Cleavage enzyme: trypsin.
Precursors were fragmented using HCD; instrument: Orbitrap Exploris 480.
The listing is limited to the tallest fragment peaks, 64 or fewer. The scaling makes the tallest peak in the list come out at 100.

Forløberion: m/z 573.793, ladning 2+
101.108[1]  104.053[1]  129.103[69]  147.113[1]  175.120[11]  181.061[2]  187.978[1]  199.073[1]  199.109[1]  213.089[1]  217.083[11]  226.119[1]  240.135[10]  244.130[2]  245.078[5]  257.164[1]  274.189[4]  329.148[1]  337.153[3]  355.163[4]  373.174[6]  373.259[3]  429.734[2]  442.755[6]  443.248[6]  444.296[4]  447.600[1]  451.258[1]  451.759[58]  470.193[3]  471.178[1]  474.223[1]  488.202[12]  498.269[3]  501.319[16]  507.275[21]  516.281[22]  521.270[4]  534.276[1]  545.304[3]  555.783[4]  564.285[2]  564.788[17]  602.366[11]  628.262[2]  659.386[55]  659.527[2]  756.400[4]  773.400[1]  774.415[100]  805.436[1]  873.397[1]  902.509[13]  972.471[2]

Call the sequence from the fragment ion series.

With a charge of 2+, the precursor at m/z 573.793 amounts to 1145.571 Da as a neutral molecule.

y series (read from the C-terminus; start 19.018, water plus a proton):
y1 175.120: +156.102 = R
y2 274.189: +99.069 = V
y3 373.259: +99.070 = V
y4 444.296: +71.037 = A
y5 501.319: +57.023 = G
y6 602.366: +101.047 = T
y7 659.386: +57.020 = G
y8 774.415: +115.029 = D
y9 902.509: +128.094 = K
Spacing between the final y ion and MH+: 244.07 = a gap that may be D + E, or M(+15.99) + P (this step gives no order)

b-ion ladder, read starting at the N-terminus, from a single proton (1.007):
b2 245.078: +244.071 = a gap that may be D + E, or M(+15.99) + P (this step gives no order)
b3 373.174: +128.096 = K
b4 488.202: +115.028 = D
b? 873.397: +385.195 = an unresolved gap
b? 972.471: +99.074 = V
What is left from the last b ion to MH+ less water: 156.10 = R

Putting the steps together: [gap 244.071]KDGTGAVVR. This is not a full sequence.

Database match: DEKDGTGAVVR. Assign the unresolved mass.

Gap 244.071 -> DE (244.070)
Peptide mass: 1145.568 Da (calculated).

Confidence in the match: 0.99
Peak identities: 101.11 -> imm(K), 175.12 -> y1+, 217.08 -> a2+, 244.13 -> int. KD, 245.08 -> b2+, 257.16 -> y2-NH3+, 274.19 -> y2+, 355.16 -> b3-H2O+, 373.17 -> b3+, 373.26 -> y3+, 442.76 -> y9-H2O++, 443.25 -> y9-NH3++, 444.30 -> y4+, 451.76 -> y9++, 470.19 -> b4-H2O+, 471.18 -> b4-NH3+, 488.20 -> b4+, 501.32 -> y5+, 507.28 -> y10-H2O++, 516.28 -> y10++, 564.79 -> parent-H2O++, 602.37 -> y6+, 628.26 -> b6-H2O+, 659.39 -> y7+, 756.40 -> y8-H2O+, 774.42 -> y8+, 873.40 -> b9+, 902.51 -> y9+, 972.47 -> b10+